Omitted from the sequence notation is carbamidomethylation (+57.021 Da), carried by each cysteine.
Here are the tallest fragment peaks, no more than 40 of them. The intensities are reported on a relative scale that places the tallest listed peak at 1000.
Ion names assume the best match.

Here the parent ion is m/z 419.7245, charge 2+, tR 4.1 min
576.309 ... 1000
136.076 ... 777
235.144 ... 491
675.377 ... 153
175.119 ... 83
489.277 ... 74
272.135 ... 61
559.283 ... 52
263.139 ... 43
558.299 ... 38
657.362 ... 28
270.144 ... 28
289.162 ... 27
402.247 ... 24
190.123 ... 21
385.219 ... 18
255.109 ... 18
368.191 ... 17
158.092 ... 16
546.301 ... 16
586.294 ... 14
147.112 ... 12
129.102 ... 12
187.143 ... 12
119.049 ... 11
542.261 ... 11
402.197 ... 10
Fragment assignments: 136.076 = Y immonium; 158.092 = y1-NH3; 175.119 = y1; 235.144 = a2; 263.139 = b2; 272.135 = y2-NH3; 289.162 = y2; 385.219 = y3-NH3; 402.197 = internal SSLN; 402.247 = y3; 489.277 = y4; 558.299 = y5-H2O; 559.283 = y5-NH3; 576.309 = y5; 657.362 = y6-H2O; 675.377 = y6
Assignment: YVSSLNR (secure)
Mods: none
Calculated monoisotopic mass: 837.4345 Da
Intensity explained: 94%
Backbone bonds with an ion: 6 of 6
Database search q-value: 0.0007
Precursor neutral mass: 837.434 Da
Order not shown by the fragments: none

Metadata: The study provides deep proteomes of cell line models used in SARS-CoV-2 research (Calu-3, Caco-2, ACE2-transfected A549, Vero E6) and follows proteome changes upon SARS-CoV-2 infection of Vero E6 cells. It also builds spectral libraries for DIA and PRM assays of viral proteins. The sample: material: cells. Proteins were digested with trypsin. Which instrument? Orbitrap Fusion Lumos.